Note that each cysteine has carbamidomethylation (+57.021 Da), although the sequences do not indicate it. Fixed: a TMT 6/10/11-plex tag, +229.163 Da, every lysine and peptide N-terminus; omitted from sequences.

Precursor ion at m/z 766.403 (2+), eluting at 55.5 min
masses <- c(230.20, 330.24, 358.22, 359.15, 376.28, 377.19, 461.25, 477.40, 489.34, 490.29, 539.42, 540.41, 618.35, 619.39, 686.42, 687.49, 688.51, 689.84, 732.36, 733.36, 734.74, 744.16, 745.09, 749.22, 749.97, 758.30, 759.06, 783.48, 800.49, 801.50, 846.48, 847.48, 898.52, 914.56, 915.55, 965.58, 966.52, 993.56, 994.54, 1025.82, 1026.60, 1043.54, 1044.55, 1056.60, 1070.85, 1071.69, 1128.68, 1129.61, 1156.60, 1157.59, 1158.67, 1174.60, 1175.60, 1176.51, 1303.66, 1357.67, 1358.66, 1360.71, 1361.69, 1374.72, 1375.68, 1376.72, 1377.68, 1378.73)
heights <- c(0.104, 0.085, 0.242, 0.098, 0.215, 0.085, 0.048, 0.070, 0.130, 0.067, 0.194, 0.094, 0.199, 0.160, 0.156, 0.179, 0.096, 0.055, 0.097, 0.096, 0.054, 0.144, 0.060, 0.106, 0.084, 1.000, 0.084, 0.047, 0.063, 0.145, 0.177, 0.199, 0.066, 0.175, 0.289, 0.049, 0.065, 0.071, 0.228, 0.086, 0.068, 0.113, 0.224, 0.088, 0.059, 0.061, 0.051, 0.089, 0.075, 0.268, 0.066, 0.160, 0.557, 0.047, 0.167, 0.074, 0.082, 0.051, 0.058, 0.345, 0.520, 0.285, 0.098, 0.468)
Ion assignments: 376.28 (y1), 539.42 (y2), 686.42 (y3), 800.49 (y4), 914.56 (y5), 1043.54 (y6), 1174.60 (y7), 358.22 (b1), 489.34 (b2), 618.35 (b3), 732.36 (b4), 846.48 (b5), 993.56 (b6), 783.48 (y4-NH3), 1157.59 (y7-NH3), 330.24 (a1), 461.25 (a2), 965.58 (a6), 758.30 (p-NH3^2+), 1158.67 (y7-NH3 isotope)
Rank 1: QMENNFYK [secure, 99%]
PTMs: only the fixed ones; Formula: C63[13C]8H108N14[15N]2O19S; Monoisotopic mass: 1530.7906 Da; Backbone bonds with an ion: 7 of 7; From protein: DNA excision repair protein ERCC-6 (ERCC6, Q03468); Organism: Homo sapiens; Residues whose order the peaks leave open: none

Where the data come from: This one is from Homo sapiens. The sample: fraction: 5. Proteins were subjected to digestion with trypsin. Fragmentation by CID; spectra measured on Orbitrap Fusion Lumos. Fragment masses are of low resolution, good to about 0.5 m/z.